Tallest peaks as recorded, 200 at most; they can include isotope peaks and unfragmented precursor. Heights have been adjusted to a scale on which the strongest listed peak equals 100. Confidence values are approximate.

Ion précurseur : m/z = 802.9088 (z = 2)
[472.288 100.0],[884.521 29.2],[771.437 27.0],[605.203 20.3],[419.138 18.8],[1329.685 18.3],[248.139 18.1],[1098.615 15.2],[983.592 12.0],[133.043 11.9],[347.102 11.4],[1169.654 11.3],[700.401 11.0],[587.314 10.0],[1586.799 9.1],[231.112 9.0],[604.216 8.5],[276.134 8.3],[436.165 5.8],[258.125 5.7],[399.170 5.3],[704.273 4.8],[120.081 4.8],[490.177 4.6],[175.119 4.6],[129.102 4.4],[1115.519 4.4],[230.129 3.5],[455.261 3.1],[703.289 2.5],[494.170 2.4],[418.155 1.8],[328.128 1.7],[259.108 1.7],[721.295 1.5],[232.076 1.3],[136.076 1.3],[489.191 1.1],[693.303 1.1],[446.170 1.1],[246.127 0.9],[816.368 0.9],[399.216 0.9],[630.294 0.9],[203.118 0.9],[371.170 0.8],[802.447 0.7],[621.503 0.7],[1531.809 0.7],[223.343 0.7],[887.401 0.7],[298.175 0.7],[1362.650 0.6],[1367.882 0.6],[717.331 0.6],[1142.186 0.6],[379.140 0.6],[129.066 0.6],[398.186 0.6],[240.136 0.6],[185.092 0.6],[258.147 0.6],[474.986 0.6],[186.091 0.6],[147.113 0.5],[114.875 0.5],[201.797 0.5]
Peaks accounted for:
- imm F, 120.081
- imm C(cam), 133.043
- y1, 175.119
- int. PS, 185.092
- int. C(cam)A, 232.076
- a2, 248.139
- b2-H2O, 258.125
- b2-NH3, 259.108
- b2, 276.134
- int. PSI, 298.175
- int. C(cam)AD, 347.102
- b3-H2O, 418.155
- b3-NH3, 419.138
- b3, 436.165
- int. C(cam)ADV, 446.170
- y4-NH3, 455.261
- y4, 472.288
- b4-H2O, 489.191
- b4-NH3, 490.177
- int. FC(cam)AD, 494.170
- y5, 587.314
- b5-H2O, 604.216
- b5-NH3, 605.203
- a6, 693.303
- y6, 700.401
- b6-H2O, 703.289
- b6-NH3, 704.273
- b6, 721.295
- y7, 771.437
- b7-H2O, 816.368
- y8, 884.521
- b8-H2O, 887.401
- y9, 983.592
- y10, 1098.615
- b10-H2O, 1115.519
- y11, 1169.654
- y12, 1329.685
Peptide candidates:
  QFC(cam)ADVLALDPSIR [near certain, 99%]
Mods: carbamidomethylation on C3 | Elemental formula: C70H113N19O22S | Calculated mass: 1603.8028 Da | Error: +0.1 ppm | Matched intensity: 89% | Cleavages seen: 10 of 13 | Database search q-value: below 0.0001 | Protein's organism: Nitrososphaera viennensis | Observed mass: 1603.803 Da

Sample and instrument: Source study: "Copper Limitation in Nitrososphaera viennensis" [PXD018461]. The analysed material came from Nitrososphaera viennensis EN76. Sample details: strain: EN76; material: cells; treatment: copper limitation (TETA chelator); time: 13 days; extract: TRIzol protein extract. Peptides were generated by digestion with trypsin. Instrument used: Q Exactive Plus. Fragments with a clear isotope pattern were recalculated as singly charged ions.